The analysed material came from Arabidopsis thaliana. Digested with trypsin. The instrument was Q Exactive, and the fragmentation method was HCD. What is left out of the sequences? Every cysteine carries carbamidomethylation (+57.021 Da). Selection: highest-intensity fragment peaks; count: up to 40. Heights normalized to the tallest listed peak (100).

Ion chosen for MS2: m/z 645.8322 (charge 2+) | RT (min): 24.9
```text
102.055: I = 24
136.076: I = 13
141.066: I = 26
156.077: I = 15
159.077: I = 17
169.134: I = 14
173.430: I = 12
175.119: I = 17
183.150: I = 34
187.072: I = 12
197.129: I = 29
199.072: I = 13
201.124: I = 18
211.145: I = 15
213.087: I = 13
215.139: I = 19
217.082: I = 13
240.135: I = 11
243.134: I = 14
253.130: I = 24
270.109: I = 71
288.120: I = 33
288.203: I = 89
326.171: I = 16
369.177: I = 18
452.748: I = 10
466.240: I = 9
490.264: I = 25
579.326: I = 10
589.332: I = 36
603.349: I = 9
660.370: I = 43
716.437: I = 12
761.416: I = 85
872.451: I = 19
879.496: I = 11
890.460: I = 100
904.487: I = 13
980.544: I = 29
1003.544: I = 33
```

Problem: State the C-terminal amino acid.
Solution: Arginine, i.e. R.

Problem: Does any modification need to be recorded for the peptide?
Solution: No modification to report.

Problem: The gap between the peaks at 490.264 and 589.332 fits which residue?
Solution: Observed difference: 99.068. Matching residue: valine (V). Residue mass: 99.068.

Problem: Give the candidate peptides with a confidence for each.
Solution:
* ASEIETAVSDLR (prob. 0.99)

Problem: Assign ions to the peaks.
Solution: 175.119: y1+, 288.203: y2+, 490.264: y4+, 589.332: y5+, 660.370: y6+, 761.416: y7+, 890.460: y8+, 1003.544: y9+, 159.077: b2+, 288.120: b3+, 872.451: y8-H2O+, 141.066: b2-H2O+, 270.109: b3-H2O+, 199.072: int(SE-H2O), 215.139: int(EI-CO), 217.082: int(SE), 243.134: int(EI), 102.055: E immonium